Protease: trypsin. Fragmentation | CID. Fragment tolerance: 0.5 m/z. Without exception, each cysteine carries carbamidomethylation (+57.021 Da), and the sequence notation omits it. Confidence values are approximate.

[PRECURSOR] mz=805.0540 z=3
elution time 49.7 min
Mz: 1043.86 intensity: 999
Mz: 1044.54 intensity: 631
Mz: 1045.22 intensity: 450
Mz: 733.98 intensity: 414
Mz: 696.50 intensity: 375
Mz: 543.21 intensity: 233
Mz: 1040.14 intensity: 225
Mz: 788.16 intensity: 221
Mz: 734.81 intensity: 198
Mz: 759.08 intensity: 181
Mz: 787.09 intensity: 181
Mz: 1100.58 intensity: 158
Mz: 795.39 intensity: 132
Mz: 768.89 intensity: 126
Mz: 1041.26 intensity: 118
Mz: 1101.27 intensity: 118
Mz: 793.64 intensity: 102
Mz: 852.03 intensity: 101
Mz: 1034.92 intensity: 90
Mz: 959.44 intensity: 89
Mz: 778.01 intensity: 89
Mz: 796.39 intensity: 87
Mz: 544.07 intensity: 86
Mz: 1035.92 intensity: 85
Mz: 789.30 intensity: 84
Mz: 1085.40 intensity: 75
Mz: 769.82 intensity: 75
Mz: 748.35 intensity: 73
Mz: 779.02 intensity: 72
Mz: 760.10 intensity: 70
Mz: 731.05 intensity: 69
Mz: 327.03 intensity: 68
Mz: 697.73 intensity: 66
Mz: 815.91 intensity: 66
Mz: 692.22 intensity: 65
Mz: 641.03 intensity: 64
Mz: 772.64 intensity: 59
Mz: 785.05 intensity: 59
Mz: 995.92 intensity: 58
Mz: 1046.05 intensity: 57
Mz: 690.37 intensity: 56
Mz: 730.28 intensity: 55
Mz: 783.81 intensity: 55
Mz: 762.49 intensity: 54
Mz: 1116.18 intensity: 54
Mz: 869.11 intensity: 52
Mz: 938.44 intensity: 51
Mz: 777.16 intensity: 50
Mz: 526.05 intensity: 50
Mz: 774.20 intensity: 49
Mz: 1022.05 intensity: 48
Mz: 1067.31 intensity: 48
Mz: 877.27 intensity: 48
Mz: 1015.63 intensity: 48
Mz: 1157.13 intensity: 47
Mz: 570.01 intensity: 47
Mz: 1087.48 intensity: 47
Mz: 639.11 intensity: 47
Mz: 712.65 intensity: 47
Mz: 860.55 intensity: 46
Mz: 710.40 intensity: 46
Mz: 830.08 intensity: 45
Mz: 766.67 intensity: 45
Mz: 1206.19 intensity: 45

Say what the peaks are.
748.35 -> y(7) | 1043.86 -> y(20)++ | 696.50 -> y(20)+++ | 1100.58 -> y(21)++ +L | 733.98 -> y(21)+++ | 710.40 -> b(7) | 768.89 -> b(15)++ | 869.11 -> b(17)++ +EA | 1087.48 -> y(10)-H2O | 1034.92 -> y(20)-H2O++ | 1045.22 -> b(21)-H2O++

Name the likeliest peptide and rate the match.
VNLPNGDM[Oxidation]VGHTGDIEATVVACK
Confidence in the match: near certain

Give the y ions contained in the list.
y7, y20 and y21.

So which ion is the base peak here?
mz=1043.86; ion=y(20)++; description=the last 20 residues (PNGDMVGHTGDIEATVVACK), charge 2+

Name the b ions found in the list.
b7, b15 and b17.